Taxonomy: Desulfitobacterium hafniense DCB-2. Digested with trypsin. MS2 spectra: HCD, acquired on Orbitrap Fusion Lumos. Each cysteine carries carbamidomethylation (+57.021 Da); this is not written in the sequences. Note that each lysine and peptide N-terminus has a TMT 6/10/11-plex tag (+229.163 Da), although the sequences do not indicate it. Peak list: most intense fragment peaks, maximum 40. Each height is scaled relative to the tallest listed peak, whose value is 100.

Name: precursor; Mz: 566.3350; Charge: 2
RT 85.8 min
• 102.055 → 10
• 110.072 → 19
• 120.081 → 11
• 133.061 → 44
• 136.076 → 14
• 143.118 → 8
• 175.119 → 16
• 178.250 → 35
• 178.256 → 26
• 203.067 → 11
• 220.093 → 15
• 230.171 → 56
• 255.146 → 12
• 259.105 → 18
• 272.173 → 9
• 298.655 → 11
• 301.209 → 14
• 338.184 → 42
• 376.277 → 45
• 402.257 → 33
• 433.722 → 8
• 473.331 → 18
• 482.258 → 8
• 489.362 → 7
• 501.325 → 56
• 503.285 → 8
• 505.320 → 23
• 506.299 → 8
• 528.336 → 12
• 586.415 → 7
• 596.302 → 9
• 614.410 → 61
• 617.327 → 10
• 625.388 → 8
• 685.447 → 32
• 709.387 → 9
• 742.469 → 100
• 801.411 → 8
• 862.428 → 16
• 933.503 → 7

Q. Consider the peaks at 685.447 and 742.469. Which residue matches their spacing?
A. The distance between the peaks is 57.022, which fits the residue mass of glycine (G), 57.021.

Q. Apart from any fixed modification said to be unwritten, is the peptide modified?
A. No, nothing to report.

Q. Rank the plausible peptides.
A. ATVIAGIGSN (0.99)

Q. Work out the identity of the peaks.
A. 133.061 y1 | 203.067 y2-NH3 | 220.093 y2 | 230.171 tag ion | 259.105 y3-H2O | 301.209 b1 | 402.257 b2 | 473.331 a3 | 501.325 b3 | 586.415 a4 | 614.410 b4 | 685.447 b5 | 742.469 b6

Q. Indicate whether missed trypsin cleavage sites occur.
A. No.

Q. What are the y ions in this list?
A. y1 and y2.

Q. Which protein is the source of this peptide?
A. 4-hydroxy-tetrahydrodipicolinate synthase (dapA, B8FQY8), residues 72 to 81.

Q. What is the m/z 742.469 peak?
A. m/z 742.469 corresponds to b6, i.e. the first 6 residues (ATVIAG), charge 1+.